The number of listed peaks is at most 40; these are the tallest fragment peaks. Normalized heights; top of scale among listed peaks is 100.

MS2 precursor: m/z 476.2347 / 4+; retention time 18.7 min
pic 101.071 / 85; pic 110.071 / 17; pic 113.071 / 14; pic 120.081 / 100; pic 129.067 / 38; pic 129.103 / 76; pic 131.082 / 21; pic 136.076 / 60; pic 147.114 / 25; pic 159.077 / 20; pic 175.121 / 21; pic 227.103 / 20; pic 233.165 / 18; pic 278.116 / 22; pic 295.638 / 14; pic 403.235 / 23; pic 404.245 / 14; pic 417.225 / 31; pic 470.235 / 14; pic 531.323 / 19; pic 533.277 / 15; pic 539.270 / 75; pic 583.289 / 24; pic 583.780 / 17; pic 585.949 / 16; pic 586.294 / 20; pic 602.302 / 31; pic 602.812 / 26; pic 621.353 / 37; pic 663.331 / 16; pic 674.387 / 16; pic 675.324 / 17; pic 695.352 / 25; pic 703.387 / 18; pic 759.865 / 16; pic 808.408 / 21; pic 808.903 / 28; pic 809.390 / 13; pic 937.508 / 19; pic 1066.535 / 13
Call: GAGTPEWHEAYTAKVER
Match confidence: confident
Competing matches: none found
Calculated mass: 1900.9068 Da
Share of listed intensity explained: 49%
Bonds covered: 10 of 16
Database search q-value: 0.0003
Neutral mass: 1900.910 Da
Peak assignments: 101.071 a2, 110.071 immonium H, 129.067 b2, 131.082 internal-GT-CO, 136.076 immonium Y, 159.077 internal-GT, 175.121 y1, 227.103 internal-PE, 403.235 y3, 531.323 y4, 539.270 y13 3+, 602.302 y10 2+, 695.352 y11 2+, 759.865 y12 2+, 808.408 y13 2+, 808.903 y13 2+ 13C, 937.508 y8, 1066.535 y9

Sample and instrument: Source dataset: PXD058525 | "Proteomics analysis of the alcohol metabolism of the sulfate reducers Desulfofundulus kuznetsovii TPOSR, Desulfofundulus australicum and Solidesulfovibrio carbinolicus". Conditions of this sample: material: cells; genotype: wild type; treatment: electron donor: methanol; dose: 20 mM; medium: sulfate basal medium with cobalt and vitamin B12; time: mid-exponential phase. Proteins were cut into peptides with trypsin. The peptide ions were fragmented by HCD; the mass spectrometer was Orbitrap Exploris 480.